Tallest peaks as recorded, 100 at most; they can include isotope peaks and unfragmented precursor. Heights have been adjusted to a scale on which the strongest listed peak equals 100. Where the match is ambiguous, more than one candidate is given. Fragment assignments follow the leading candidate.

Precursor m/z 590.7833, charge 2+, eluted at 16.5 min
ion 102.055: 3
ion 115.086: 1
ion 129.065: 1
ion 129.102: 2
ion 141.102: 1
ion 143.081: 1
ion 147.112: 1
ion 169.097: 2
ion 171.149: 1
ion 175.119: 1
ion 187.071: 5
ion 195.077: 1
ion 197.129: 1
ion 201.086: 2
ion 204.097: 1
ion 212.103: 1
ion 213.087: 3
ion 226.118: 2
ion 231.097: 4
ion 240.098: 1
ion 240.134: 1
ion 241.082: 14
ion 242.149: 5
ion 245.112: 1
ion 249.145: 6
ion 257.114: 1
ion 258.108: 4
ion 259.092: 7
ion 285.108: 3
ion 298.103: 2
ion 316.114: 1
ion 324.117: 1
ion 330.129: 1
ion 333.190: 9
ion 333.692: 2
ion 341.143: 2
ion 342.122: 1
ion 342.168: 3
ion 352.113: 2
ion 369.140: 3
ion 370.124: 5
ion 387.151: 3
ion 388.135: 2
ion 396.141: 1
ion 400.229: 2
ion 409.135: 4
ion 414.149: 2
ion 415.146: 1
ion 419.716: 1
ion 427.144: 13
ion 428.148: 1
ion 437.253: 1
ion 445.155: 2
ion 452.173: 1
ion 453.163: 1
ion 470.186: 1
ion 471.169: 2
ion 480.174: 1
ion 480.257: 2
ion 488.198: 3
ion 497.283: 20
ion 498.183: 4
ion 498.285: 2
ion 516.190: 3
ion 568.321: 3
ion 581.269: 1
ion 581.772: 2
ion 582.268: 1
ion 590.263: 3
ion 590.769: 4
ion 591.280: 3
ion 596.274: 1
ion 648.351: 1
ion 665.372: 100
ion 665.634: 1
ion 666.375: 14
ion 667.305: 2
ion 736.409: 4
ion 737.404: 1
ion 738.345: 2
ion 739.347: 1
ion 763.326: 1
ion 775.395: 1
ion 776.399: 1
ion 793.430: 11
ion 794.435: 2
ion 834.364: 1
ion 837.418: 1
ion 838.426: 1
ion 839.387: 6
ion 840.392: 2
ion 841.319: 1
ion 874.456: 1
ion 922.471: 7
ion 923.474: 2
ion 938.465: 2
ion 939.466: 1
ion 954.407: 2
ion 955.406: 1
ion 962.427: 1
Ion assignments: 175.119 -> y(1) +R, 400.229 -> y(4) +PGA, 497.283 -> y(5) +P, 568.321 -> y(6) +A, 665.372 -> y(7) +P, 333.190 -> y(7)^2, 736.409 -> y(8) +A, 793.430 -> y(9) +G, 922.471 -> y(10) +E, 259.092 -> b(2) +EE, 388.135 -> b(3) +E, 445.155 -> b(4) +G, 516.190 -> b(5) +A, 480.257 -> y(5)-17, 648.351 -> y(7)-17, 241.082 -> b(2)-18, 370.124 -> b(3)-18, 427.144 -> b(4)-18, 498.183 -> b(5)-18, 763.326 -> b(8)-18, 102.055 -> a(1), 231.097 -> a(2), 488.198 -> a(5), 581.772 -> precursor-18^2, 129.065 -> GA internal, 141.102 -> AP-28 internal, 169.097 -> AP internal, 187.071 -> EG internal, 226.118 -> GAP internal, 240.098 -> EGA-18 internal, 240.134 -> APA internal, 258.108 -> EGA internal, 298.103 -> EEG-18 internal, 316.114 -> EEG internal, 387.151 -> EEGA internal, 333.692 -> y(7)^2+i, 428.148 -> b(4)-18+i, 498.285 -> y(5)+i, 582.268 -> precursor-18^2+i, 666.375 -> y(7)+i, 737.404 -> y(8)+i, 794.435 -> y(9)+i, 923.474 -> y(10)+i
Candidate: EEEGAPAPPGAR
Conf.: secure
PTMs: none; Chemical formula: C49H77N15O19; Precursor error: +0.0 ppm; Cleavages seen: 8 of 11; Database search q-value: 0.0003; Observed mass: 1179.552 Da; Residues whose order the peaks leave open: P9-A11

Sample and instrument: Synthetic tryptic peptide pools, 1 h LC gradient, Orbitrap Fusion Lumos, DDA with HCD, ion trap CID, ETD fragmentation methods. Fragmentation = HCD. Material: synthetic peptides.